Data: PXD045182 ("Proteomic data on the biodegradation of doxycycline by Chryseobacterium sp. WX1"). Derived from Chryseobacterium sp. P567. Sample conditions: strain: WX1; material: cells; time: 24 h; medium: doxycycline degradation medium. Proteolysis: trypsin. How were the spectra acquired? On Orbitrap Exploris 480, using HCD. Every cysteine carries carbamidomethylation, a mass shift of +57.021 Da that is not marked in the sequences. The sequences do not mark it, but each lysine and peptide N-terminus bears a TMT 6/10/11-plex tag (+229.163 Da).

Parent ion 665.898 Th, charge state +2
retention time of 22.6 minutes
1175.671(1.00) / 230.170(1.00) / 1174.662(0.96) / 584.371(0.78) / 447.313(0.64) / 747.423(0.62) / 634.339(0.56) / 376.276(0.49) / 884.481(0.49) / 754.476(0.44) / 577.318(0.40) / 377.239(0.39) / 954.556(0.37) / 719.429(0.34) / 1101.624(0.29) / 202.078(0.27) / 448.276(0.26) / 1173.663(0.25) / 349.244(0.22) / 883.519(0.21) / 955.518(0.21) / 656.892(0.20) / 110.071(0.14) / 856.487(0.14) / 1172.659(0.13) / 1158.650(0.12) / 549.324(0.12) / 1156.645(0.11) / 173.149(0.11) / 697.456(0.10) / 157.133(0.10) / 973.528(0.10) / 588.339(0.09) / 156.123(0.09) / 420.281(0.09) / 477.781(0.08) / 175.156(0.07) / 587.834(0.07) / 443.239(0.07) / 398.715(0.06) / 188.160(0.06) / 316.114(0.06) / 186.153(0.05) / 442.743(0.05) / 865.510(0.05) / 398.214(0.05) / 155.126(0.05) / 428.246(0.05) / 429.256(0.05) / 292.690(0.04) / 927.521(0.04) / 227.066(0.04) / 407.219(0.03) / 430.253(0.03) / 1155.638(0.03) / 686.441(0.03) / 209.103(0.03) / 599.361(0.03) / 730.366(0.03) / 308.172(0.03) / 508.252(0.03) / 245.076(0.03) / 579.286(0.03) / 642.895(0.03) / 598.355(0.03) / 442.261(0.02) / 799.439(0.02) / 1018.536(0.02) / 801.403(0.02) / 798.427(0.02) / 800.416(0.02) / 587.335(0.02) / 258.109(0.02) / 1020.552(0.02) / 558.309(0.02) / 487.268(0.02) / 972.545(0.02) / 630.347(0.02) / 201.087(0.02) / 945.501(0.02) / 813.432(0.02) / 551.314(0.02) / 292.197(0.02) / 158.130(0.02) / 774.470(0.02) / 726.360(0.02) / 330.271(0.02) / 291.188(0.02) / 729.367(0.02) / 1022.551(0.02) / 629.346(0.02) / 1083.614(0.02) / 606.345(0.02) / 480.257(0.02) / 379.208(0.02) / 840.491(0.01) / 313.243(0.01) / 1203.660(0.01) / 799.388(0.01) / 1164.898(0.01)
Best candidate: FAEGIHAK
Reliability: near certain
Modified residues: only the fixed ones
Bonds covered: 7 of 7
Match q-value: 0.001
Peak annotations: immonium H (110.071) | int AE (201.087) | int HA (209.103) | tag ion (230.170) | int AEG (258.109) | int GIH (308.172) | a1 (349.244) | y1 (376.276) | b1 (377.239) | int GIHA (379.208) | a2 (420.281) | y6²⁺ (442.261) | b6²⁺ (442.743) | y2 (447.313) | b2 (448.276) | y7²⁺ (477.781) | a3 (549.324) | b3 (577.318) | y3 (584.371) | a4 (606.345) | b4 (634.339) | prec-H2O²⁺ (656.892) | y4 (697.456) | a5 (719.429) | b5 (747.423) | y5 (754.476) | a6 (856.487) | y6-H2O (865.510) | y6 (883.519) | b6 (884.481) | a7 (927.521) | y7 (954.556) | b7 (955.518)